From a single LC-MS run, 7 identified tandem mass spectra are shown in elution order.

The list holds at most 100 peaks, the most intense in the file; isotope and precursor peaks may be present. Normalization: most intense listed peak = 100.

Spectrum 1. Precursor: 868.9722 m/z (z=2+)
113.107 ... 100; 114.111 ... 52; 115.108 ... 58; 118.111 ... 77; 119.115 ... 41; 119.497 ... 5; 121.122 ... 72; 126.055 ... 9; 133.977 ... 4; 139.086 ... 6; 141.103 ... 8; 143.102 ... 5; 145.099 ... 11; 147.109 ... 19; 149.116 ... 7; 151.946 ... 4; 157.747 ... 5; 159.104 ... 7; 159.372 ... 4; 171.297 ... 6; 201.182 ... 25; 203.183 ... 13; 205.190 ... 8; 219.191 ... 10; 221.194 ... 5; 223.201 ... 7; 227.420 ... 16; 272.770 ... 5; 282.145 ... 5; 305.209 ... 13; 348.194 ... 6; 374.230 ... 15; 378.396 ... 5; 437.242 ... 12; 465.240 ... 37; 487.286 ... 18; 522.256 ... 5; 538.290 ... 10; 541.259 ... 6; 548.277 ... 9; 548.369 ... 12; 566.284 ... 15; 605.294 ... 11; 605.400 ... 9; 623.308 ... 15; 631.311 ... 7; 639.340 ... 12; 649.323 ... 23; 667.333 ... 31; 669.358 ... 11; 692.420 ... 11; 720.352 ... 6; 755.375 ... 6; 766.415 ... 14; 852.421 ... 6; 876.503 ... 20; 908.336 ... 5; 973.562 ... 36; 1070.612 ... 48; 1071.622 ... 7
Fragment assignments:
tag reporter: 113.107
tag reporter: 114.111
tag reporter: 115.108
tag reporter: 118.111
tag reporter: 119.115
tag reporter: 121.122
internal PPS: 282.145
intact tag: 305.209
a1: 437.242
b1: 465.240
y7²⁺: 487.286
a2: 538.290
b2-H2O: 548.277
y2: 548.369
b2: 566.284
y3: 605.400
a3: 639.340
b3-H2O: 649.323
b3: 667.333
y4: 692.420
y6: 876.503
y7: 973.562
y8: 1070.612
y8+i: 1071.622
Best candidate: (itraq8)-C(cam)TTPPPSSGPK(itraq8)
Estimated confidence: very strong
Also possible: nothing close
Calculated monoisotopic mass: 1735.9388 Da
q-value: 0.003

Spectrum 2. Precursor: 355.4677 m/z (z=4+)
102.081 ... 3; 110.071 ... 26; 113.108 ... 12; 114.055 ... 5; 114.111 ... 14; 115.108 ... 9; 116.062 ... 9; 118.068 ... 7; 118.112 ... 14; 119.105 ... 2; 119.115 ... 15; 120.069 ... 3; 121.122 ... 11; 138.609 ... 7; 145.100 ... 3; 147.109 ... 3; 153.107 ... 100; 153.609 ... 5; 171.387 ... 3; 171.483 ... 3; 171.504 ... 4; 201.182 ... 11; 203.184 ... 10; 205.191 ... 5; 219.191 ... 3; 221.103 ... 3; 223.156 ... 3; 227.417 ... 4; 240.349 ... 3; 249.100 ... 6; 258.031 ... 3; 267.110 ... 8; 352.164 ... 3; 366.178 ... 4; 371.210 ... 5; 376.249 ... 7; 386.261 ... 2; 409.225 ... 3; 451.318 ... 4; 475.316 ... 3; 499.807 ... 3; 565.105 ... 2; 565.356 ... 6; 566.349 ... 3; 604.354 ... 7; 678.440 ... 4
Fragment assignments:
immonium H: 110.071
tag reporter: 113.108
tag reporter: 114.111
tag reporter: 115.108
tag reporter: 118.112
tag reporter: 119.105
tag reporter: 119.115
tag reporter: 121.122
b4²⁺: 371.210
b1: 376.249
y1: 451.318
b2: 475.316
y2: 565.356
b3: 604.354
y3: 678.440
Best candidate: (itraq8)-AVEHINK(itraq8)
Estimated confidence: very strong
Also possible: nothing close
Calculated monoisotopic mass: 1417.8503 Da
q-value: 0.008

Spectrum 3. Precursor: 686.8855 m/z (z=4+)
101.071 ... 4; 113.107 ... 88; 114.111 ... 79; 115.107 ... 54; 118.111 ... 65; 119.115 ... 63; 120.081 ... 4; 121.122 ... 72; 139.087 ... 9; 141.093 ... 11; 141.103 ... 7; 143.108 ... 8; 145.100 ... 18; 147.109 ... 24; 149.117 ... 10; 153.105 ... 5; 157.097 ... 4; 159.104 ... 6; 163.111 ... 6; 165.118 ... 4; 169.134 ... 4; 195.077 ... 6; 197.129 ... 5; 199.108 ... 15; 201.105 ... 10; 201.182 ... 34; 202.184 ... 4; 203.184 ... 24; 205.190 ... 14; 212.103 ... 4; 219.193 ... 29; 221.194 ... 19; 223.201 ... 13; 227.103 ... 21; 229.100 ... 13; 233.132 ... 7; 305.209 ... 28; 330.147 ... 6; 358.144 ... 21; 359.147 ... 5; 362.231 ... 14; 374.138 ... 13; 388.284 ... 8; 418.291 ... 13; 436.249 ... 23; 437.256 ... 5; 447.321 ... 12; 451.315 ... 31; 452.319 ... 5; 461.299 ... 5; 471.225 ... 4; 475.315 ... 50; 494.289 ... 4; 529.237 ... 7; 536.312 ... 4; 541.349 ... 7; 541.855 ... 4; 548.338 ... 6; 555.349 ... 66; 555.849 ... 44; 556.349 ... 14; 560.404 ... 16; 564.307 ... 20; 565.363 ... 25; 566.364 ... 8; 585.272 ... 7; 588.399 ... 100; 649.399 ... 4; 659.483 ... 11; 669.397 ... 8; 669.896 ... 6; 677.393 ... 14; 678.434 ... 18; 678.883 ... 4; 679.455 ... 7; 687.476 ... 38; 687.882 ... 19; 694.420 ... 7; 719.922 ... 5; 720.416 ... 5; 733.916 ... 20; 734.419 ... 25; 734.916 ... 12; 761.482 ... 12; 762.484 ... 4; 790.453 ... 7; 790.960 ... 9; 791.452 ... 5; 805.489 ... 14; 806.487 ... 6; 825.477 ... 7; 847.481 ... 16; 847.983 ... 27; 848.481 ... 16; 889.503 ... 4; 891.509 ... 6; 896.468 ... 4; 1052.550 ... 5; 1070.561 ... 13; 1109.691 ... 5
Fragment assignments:
immonium Q: 101.071
tag reporter: 113.107
tag reporter: 114.111
tag reporter: 115.107
tag reporter: 118.111
tag reporter: 119.115
tag reporter: 121.122
intact tag: 305.209
internal PME: 358.144
internal PME+i: 359.147
internal PEM(ox): 374.138
b1: 436.249
b1+i: 437.256
y1: 451.315
y1+i: 452.319
internal PMEI: 471.225
a2: 536.312
y2-NH3: 548.338
b4²⁺: 555.349
b4²⁺+i: 555.849
b4²⁺+2i: 556.349
b2: 564.307
y2: 565.363
y2+i: 566.364
a3: 649.399
b6²⁺: 669.397
b6²⁺+i: 669.896
b3: 677.393
y3: 678.434
b7²⁺: 733.916
b7²⁺+i: 734.419
b7²⁺+2i: 734.916
y4-CH4SO: 761.482
y4-CH4SO+i: 762.484
b8²⁺: 790.453
b8²⁺+i: 790.960
y4: 825.477
b9²⁺: 847.481
b9²⁺+i: 847.983
b9²⁺+2i: 848.481
b4: 1109.691
Best candidate: (itraq8)-MQLK(itraq8)PMEINPEM(ox)LNK(itraq8)
Estimated confidence: very strong
Also possible: nothing close
Calculated monoisotopic mass: 2743.5203 Da
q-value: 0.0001

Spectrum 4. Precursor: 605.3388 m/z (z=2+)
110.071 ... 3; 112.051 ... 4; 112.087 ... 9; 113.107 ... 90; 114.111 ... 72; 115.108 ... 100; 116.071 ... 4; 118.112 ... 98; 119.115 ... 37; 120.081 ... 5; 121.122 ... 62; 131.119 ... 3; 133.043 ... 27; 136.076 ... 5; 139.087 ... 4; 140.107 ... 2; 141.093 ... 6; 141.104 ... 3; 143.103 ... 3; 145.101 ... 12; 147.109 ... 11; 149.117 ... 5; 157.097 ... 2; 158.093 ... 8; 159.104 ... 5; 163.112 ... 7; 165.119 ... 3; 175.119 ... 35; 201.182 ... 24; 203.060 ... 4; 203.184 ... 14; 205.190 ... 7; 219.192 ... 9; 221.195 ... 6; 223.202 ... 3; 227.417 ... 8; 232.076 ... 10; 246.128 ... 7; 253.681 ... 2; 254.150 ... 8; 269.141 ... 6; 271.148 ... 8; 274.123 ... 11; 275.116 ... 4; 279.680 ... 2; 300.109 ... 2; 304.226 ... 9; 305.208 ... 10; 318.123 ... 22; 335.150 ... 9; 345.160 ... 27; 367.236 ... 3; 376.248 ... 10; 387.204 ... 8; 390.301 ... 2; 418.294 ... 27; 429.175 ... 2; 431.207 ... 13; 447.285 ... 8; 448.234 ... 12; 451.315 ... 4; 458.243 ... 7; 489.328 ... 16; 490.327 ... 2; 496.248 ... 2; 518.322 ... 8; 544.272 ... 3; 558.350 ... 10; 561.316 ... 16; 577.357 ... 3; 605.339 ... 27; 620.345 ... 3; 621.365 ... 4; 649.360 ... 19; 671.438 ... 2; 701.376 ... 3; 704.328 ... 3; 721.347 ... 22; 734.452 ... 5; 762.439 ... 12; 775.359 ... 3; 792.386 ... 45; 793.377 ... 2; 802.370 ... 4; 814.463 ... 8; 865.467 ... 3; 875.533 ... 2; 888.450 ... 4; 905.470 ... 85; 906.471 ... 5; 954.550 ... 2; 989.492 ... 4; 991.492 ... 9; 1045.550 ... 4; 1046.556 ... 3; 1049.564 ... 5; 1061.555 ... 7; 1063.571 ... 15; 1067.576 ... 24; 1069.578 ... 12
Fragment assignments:
immonium R-NH3: 112.087
tag reporter: 113.107
tag reporter: 114.111
tag reporter: 115.108
tag reporter: 118.112
tag reporter: 119.115
tag reporter: 121.122
immonium C(cam): 133.043
y1-NH3: 158.093
y1: 175.119
y2-NH3: 318.123
y2: 335.150
internal AC(cam)L: 345.160
internal C(cam)LL: 387.204
a1: 390.301
b1: 418.294
y3-NH3: 431.207
y3: 448.234
internal AC(cam)LL: 458.243
b2: 489.328
b2+i: 490.327
y4: 561.316
precursor²⁺: 605.339
a3: 621.365
b3: 649.360
y5-NH3: 704.328
y5: 721.347
a4: 734.452
b4: 762.439
y6-NH3: 775.359
y6: 792.386
b5: 875.533
Best candidate: (itraq8)-LAC(cam)LLC(cam)R
Estimated confidence: very strong
Also possible: nothing close
Calculated monoisotopic mass: 1208.6676 Da
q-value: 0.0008

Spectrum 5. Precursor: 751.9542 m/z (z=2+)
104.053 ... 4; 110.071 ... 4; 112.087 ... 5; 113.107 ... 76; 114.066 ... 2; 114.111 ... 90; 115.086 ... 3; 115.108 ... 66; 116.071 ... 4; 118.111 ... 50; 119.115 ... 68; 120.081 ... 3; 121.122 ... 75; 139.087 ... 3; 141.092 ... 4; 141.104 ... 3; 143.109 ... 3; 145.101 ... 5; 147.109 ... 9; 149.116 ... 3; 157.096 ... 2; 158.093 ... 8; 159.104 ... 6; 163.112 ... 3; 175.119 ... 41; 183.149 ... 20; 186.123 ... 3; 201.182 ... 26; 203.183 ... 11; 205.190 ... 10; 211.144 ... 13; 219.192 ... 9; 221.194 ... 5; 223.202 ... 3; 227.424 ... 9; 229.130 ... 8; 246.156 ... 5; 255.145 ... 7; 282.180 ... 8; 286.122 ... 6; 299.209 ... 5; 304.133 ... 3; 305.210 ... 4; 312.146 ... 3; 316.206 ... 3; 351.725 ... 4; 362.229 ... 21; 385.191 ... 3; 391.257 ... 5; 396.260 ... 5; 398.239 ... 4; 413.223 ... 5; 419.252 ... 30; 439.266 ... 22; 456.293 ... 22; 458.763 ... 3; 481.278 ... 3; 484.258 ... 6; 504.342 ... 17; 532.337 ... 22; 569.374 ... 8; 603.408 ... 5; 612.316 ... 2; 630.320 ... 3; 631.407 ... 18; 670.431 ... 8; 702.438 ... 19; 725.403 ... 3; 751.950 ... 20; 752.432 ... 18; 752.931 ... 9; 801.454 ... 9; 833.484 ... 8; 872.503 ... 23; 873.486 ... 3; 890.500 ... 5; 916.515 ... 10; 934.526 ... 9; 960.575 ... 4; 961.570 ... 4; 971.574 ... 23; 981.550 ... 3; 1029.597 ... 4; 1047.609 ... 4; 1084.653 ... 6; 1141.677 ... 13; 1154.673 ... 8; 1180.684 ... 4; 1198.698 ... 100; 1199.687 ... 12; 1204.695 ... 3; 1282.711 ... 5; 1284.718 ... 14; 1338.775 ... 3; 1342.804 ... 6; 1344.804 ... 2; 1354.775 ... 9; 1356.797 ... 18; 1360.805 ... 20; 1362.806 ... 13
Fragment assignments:
immonium M: 104.053
immonium R-NH3: 112.087
tag reporter: 113.107
tag reporter: 114.111
tag reporter: 115.108
tag reporter: 118.111
tag reporter: 119.115
tag reporter: 121.122
y1-NH3: 158.093
y1: 175.119
internal LP-CO: 183.149
internal LP: 211.144
y2-NH3: 229.130
y2: 246.156
internal PIA: 282.180
internal AMT-H2O: 286.122
internal AMT: 304.133
intact tag: 305.210
b1: 362.229
a2: 391.257
b2: 419.252
y4-NH3: 439.266
y4: 456.293
a3: 504.342
b3: 532.337
y5: 569.374
a4: 603.408
b4: 631.407
y6: 670.431
b5: 702.438
precursor²⁺: 751.950
y7: 801.454
b6: 833.484
y8: 872.503
b7-H2O: 916.515
b7: 934.526
y9: 971.574
b8-H2O: 1029.597
b8: 1047.609
y10: 1084.653
y11: 1141.677
Best candidate: (itraq8)-GGIVAMTLPIAR
Estimated confidence: very strong
Also possible: nothing close
Calculated monoisotopic mass: 1501.8957 Da
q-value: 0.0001

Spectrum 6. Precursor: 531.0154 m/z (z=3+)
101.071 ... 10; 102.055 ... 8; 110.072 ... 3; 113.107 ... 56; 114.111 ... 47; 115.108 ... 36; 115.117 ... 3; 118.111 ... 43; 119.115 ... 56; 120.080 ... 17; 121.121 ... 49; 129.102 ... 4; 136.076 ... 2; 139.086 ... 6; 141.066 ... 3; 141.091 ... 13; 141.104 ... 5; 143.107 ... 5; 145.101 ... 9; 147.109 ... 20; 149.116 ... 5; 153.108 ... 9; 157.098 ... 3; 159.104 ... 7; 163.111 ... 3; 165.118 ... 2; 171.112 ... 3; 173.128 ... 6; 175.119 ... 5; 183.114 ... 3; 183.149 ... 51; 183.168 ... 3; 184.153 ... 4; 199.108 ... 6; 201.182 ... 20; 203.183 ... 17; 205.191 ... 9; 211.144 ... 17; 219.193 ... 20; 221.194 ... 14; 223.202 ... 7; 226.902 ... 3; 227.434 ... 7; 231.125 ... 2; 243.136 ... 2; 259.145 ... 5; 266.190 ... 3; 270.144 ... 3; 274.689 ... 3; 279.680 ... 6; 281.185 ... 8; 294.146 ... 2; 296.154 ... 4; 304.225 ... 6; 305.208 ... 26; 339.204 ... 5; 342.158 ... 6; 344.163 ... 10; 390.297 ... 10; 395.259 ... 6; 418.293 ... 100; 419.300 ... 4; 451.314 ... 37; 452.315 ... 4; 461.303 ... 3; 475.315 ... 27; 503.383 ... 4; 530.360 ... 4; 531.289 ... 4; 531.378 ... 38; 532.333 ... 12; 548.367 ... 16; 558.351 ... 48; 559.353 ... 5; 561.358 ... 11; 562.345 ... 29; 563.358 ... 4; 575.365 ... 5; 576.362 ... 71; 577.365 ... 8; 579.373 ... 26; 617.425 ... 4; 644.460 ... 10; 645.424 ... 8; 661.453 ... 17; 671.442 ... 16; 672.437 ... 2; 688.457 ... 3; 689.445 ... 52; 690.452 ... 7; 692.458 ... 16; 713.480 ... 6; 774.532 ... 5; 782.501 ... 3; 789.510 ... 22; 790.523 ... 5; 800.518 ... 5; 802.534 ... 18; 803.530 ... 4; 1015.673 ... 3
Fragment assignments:
immonium Q: 101.071
tag reporter: 113.107
tag reporter: 114.111
tag reporter: 115.108
tag reporter: 115.117
tag reporter: 118.111
tag reporter: 119.115
tag reporter: 121.121
internal LP-CO: 183.149
internal LP-CO+i: 184.153
internal LP: 211.144
intact tag: 305.208
a1: 390.297
y4²⁺: 395.259
b1: 418.293
b1+i: 419.300
y1: 451.314
y1+i: 452.315
b2: 475.315
a3: 548.367
b3-H2O: 558.351
b3-H2O+i: 559.353
y2-NH3: 562.345
b3: 576.362
b3+i: 577.365
y2: 579.373
a4: 661.453
b4-H2O: 671.442
b4: 689.445
b4+i: 690.452
y3: 692.458
a5: 774.532
y4: 789.510
b5: 802.534
b5+i: 803.530
y6: 1015.673
Best candidate: (itraq8)-LGTLLPLQK(itraq8)
Estimated confidence: very strong
Also possible: nothing close
Calculated monoisotopic mass: 1590.0330 Da
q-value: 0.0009

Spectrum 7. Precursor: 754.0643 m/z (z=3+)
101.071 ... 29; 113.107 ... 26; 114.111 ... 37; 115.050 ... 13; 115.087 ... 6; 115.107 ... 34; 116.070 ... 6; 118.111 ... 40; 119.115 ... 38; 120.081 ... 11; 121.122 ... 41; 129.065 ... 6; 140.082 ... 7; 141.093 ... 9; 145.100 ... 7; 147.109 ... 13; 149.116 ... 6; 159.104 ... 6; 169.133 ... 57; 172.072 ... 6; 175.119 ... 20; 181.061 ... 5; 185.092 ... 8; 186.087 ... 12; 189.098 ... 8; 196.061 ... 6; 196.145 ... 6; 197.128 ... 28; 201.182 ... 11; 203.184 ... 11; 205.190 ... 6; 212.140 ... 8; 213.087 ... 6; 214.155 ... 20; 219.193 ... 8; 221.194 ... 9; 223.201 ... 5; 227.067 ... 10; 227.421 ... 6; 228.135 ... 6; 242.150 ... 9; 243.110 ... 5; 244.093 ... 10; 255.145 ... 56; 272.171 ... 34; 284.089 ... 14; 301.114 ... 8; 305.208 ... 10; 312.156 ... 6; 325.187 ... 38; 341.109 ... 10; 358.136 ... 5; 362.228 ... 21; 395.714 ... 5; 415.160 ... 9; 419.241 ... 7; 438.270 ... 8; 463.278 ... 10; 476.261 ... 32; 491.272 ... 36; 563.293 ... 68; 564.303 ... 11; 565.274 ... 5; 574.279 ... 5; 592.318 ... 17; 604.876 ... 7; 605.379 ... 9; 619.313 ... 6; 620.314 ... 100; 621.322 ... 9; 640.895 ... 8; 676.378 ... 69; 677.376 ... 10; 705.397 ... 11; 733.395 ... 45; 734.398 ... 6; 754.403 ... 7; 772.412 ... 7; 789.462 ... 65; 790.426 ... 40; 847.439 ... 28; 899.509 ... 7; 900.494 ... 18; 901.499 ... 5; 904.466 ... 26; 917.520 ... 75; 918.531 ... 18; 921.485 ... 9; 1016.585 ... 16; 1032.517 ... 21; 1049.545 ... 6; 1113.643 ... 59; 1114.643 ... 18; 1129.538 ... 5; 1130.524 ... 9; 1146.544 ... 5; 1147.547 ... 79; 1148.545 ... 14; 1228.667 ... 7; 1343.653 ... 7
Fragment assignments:
immonium Q: 101.071
tag reporter: 113.107
tag reporter: 114.111
internal GG: 115.050
tag reporter: 115.107
tag reporter: 118.111
tag reporter: 119.115
tag reporter: 121.122
internal PV-CO: 169.133
internal GGG: 172.072
y1: 175.119
internal DP-CO: 185.092
internal GQ: 186.087
internal PV: 197.128
internal DP: 213.087
internal QL-CO: 214.155
internal VQ: 228.135
internal QL: 242.150
internal GGQ: 243.110
internal QD: 244.093
y2-NH3: 255.145
y2: 272.171
internal GQD: 301.114
internal DPV: 312.156
internal PVQ: 325.187
internal GGQD: 358.136
b1: 362.228
y3: 419.241
internal PVQL: 438.270
a2: 463.278
y4: 476.261
b2: 491.272
y5: 563.293
a3: 592.318
b3: 620.314
b3+i: 621.322
y6: 676.378
y6+i: 677.376
b4: 733.395
b4+i: 734.398
b5-H2O: 772.412
y7: 789.462
b5: 790.426
b6: 847.439
y8-H2O: 899.509
y8-NH3: 900.494
y8-NH3+i: 901.499
b7: 904.466
y8: 917.520
y8+i: 918.531
y9: 1016.585
b8: 1032.517
y10: 1113.643
y10+i: 1114.643
b9-H2O: 1129.538
b9-NH3: 1130.524
b9: 1147.547
b9+i: 1148.545
y11: 1228.667
b11: 1343.653
Best candidate: (itraq8)-GEELGGGQDPVQLLSGFPR
Estimated confidence: very strong
Also possible: nothing close
Calculated monoisotopic mass: 2259.1802 Da
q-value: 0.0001

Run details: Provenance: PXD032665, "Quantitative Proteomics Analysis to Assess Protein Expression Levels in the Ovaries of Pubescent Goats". Derived from Capra hircus. Conditions of this sample: strain: Anhui white goat; material: ovary; itraq mix: prepubertal and pubertal ovaries. The sample was digested using trypsin. The spectra were recorded on Q Exactive HF.